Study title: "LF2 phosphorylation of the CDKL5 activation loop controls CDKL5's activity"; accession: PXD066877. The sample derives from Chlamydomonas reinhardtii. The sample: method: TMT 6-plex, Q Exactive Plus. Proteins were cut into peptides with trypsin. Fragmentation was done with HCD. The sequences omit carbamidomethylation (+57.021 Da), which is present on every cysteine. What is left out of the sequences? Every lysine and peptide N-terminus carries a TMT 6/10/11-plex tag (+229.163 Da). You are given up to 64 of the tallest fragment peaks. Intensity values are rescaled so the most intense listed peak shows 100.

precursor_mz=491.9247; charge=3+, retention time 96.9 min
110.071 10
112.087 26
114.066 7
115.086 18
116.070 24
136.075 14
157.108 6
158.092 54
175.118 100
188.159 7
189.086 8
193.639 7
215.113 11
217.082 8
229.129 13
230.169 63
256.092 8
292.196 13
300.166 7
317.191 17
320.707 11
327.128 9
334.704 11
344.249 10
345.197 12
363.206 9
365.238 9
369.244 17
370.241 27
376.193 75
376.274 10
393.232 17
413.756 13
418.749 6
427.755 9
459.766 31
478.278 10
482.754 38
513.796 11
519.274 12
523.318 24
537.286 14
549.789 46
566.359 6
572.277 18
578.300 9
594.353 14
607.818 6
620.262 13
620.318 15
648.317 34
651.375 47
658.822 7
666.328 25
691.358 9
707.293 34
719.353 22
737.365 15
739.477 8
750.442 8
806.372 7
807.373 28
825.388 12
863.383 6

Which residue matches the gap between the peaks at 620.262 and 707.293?
Here the gap is 87.031, a match for serine (S) with its residue mass of 87.032.

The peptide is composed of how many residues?
A total of 13 residues.

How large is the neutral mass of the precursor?
The neutral mass is 1472.752 Da, from (m/z − 1.00728) × 3.

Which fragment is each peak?
112.09: imm(R-NH3) | 157.11: y1-H2O | 158.09: y1-NH3 | 175.12: y1 | 189.09: int(SE-CO) | 193.64: b1^2 | 215.11: y2-NH3 | 217.08: int(SE) | 230.17: intact tag | 334.70: b5^2 | 376.19: y4 | 418.75: b7-H2O^2 | 427.76: b7^2 | 523.32: b3-NH3 | 549.79: b9^2 | 578.30: b10^2 | 594.35: b4-NH3 | 620.26: y6 | 651.38: b5-NH3 | 707.29: y7 | 750.44: b6-NH3 | 863.38: y9

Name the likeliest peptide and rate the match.
RPGAGVSEDGSGR (0.99)

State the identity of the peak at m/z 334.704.
Peak at m/z 334.704, assigned b5^2: the first 5 residues (RPGAG), charge 2+.

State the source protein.
Uncharacterized protein (CHLRE_12g497000v5, A0A2K3D3I5), residues 771 to 783.

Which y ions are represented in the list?
y1, y4, y6, y7 and y9.